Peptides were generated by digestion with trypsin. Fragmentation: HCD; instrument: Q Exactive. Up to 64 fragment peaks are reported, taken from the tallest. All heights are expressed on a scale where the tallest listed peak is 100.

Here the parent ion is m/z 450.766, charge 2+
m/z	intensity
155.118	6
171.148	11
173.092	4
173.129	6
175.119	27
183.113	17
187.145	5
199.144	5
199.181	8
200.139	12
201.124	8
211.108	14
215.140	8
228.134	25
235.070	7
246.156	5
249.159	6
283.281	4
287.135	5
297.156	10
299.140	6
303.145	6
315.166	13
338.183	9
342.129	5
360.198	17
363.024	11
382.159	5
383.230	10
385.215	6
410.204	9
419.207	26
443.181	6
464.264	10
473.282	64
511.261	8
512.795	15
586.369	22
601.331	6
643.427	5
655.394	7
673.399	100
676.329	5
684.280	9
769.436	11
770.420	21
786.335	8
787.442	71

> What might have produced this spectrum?
INSLLNAR
Match confidence: 99%
Next best: n/a

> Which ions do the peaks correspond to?
175.119: y1 +R | 246.156: y2 +A | 360.198: y3 +N | 473.282: y4 +L | 586.369: y5 +L | 673.399: y6 +S | 787.442: y7 +N | 228.134: b2 +IN | 315.166: b3 +S | 655.394: y6-H2O | 769.436: y7-H2O | 770.420: y7-NH3 | 385.215: y7-H2O^2+ | 211.108: b2-NH3 | 297.156: b3-H2O | 200.139: a2 | 173.129: SL-CO internal | 183.113: SL-H2O internal | 201.124: SL internal

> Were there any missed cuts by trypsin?
None.

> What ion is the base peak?
It is y6 at m/z 673.399: the last 6 residues (SLLNAR), charge 1+.

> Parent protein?
Glycine--tRNA ligase beta subunit (glyS, O67898), residues 30 to 37.